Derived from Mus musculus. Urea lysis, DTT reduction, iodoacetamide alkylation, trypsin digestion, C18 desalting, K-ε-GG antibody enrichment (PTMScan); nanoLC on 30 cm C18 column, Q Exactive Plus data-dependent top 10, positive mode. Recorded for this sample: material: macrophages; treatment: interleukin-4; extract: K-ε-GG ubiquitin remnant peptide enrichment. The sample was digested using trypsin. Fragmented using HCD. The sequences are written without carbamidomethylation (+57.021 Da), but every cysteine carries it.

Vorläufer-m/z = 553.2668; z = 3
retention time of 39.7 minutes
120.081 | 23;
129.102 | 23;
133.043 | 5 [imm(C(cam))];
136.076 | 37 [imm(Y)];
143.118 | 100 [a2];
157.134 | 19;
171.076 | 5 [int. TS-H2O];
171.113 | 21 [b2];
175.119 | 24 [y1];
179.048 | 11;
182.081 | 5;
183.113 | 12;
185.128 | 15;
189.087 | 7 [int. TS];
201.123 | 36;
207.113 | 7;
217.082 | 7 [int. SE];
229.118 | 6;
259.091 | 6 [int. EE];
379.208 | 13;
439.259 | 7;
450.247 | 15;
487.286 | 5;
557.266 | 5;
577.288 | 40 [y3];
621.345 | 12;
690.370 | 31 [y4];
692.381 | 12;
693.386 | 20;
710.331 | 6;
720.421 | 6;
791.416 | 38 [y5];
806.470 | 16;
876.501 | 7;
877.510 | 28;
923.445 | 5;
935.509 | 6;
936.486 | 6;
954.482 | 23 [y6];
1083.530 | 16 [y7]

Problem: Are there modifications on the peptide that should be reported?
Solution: Yes. Reportable: a diglycine remnant of ubiquitin on K12.

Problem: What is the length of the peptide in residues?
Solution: Number of residues: 13.

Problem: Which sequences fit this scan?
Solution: GITSSEEYTLCK[GG]R
Est. probability: 99%